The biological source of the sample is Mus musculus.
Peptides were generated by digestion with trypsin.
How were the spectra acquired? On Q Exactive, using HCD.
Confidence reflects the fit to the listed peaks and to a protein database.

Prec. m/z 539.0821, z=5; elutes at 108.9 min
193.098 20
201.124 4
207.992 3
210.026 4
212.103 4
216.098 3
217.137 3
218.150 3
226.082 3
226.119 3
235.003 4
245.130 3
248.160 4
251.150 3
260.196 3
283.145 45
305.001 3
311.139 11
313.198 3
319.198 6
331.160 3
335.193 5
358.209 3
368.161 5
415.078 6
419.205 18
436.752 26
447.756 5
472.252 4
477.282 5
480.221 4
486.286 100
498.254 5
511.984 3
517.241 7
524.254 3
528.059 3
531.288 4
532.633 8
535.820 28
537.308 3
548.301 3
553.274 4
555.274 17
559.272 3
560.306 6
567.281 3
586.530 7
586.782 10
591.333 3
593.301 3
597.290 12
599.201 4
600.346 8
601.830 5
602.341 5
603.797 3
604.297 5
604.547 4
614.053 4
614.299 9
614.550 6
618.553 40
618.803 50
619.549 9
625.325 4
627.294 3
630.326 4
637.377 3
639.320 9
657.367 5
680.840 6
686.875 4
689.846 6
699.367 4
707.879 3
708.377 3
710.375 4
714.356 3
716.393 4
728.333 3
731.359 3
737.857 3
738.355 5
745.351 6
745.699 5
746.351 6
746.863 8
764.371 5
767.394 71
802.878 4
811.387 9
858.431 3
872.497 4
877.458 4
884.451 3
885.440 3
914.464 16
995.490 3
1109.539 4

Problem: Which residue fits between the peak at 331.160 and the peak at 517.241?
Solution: Observed 186.081, residue mass 186.079, matched to tryptophan (W).

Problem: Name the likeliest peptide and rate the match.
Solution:
* SDKWIDIHNPATNEVVGRVPQSTK - very strong

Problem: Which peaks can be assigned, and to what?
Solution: {"486.29": "y9 2+", "535.82": "y10 2+", "436.75": "y8 2+", "555.27": "b9 2+", "639.32": "b11 2+", "811.39": "b14 2+", "600.35": "y11 2+", "746.86": "b13 2+", "517.24": "b4", "680.84": "b12-H2O 2+", "745.35": "b6", "689.85": "b12 2+", "560.31": "y5", "335.19": "y3", "657.37": "y12 2+", "604.30": "b10 2+ M+1", "477.28": "y9-H2O 2+", "738.36": "b13-NH3 2+", "498.25": "b8 2+", "480.22": "internal DIHN", "630.33": "b5", "872.50": "y8", "1109.54": "b9", "802.88": "b14-NH3 2+", "248.16": "y2", "699.37": "y13-NH3 2+", "472.25": "y13 3+", "708.38": "y13 2+ M+1", "603.80": "b10 2+", "707.88": "y13 2+", "728.33": "b6-NH3", "858.43": "b7", "737.86": "b13-H2O 2+", "313.20": "internal VGR", "331.16": "b3", "591.33": "y11-H2O 2+", "995.49": "b8"}